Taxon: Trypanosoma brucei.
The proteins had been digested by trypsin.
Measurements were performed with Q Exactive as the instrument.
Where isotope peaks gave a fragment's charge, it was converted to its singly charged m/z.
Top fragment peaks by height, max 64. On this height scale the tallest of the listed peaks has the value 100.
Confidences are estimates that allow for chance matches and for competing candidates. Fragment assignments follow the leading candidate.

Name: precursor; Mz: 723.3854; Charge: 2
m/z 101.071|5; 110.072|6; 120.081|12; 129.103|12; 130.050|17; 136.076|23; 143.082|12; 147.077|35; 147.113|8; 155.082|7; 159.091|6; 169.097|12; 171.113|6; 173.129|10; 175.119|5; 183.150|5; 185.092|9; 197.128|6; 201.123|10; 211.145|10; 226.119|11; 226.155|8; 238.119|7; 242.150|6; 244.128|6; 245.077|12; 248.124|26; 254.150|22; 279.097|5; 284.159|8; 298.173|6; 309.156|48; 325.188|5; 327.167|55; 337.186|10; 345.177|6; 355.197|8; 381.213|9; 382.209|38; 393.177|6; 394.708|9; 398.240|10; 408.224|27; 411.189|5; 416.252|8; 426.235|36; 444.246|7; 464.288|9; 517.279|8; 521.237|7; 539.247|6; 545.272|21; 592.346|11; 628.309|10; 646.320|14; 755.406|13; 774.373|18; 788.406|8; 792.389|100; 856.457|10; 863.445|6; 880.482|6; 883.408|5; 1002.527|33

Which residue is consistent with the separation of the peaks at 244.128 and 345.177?
A difference of 101.049 is observed; it matches threonine (T), residue mass 101.048.

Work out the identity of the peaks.
ion	m/z
Q immonium	101.071
y1-NH3	130.050
Y immonium	136.076
b2	143.082
y1	147.077
internal-PG	155.082
internal-TV-CO	173.129
internal-PL-CO	183.150
internal-VP	197.128
internal-TV	201.123
internal-PL	211.145
b3-H2O	226.119
b3	244.128
y2	248.124
internal-PGV	254.150
b4-H2O	327.167
b4	345.177
internal-PGVQ	382.209
y3-H2O	393.177
y3	411.189
a5	416.252
b5-H2O	426.235
b5	444.246
internal-PLPGV	464.288
y4-H2O	521.237
y4	539.247
internal-PGVQY	545.272
internal-PLPGVQ	592.346
internal-PGVQYT	646.320
y7-H2O	774.373
y7	792.389
y9	1002.527

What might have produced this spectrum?
AATTVPLPGVQYTQ
How sure: near certain, 99%

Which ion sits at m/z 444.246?
At m/z 444.246: b5, corresponding to the first 5 residues (AATTV), charge 1+.

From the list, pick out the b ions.
b2, b3, b4 and b5.

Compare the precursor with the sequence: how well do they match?
The error is 0.0 ppm, given a calculated m/z of 723.3854.